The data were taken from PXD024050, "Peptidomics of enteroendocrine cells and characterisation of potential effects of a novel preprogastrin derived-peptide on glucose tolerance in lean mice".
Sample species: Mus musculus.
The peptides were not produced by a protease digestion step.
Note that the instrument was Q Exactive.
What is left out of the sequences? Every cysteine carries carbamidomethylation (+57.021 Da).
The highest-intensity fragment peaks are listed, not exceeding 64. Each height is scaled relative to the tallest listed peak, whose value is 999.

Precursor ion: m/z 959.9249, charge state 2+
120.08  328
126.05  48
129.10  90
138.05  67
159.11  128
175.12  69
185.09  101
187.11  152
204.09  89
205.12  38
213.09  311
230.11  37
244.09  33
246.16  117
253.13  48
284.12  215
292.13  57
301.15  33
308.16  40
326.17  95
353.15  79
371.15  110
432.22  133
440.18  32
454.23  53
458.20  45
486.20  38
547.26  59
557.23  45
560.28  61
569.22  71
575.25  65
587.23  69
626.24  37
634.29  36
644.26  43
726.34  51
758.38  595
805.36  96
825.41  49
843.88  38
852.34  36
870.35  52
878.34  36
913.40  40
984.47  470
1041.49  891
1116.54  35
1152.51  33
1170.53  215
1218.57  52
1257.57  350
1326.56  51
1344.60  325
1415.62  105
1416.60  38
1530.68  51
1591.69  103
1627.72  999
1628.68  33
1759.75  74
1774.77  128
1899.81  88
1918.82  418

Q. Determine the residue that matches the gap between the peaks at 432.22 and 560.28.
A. Difference 128.06, in line with glutamine (Q) (residue mass 128.06).

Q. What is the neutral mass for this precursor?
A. 1917.835 Da = 2 × (m/z − 1.00728).

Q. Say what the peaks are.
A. 175.12: y1 +R, 246.16: y2 +A, 432.22: y4 +GE, 560.28: y5 +Q, 758.38: y7 +PT, 984.47: y9 +PE, 1041.49: y10 +G, 1170.53: y11 +E, 1257.57: y12 +S, 1344.60: y13 +S, 1627.72: y16 +PDA, 1774.77: y17 +F, 292.13: b3 +SGF, 575.25: b6 +PDA, 878.34: b9 +SSE, 805.36: y16-H2O++, 486.20: b5-H2O, 557.23: b6-H2O, 644.26: b7-H2O, 185.09: internal PD-CO, 213.09: internal PD, 230.11: internal TQ, 284.12: internal PDA, 371.15: internal PDAS, 587.23: internal PDASSE, 120.08: Imm-F

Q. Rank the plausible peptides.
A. SGFPDASSEGPEPTQGEAR
Probability: 0.99
Also possible: none found

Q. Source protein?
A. Caveolae-associated protein 1 (Cavin1, O54724), residues 14 to 32.

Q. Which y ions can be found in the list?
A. y1, y2, y4, y5, y7, y9, y10, y11, y12, y13, y16 and y17.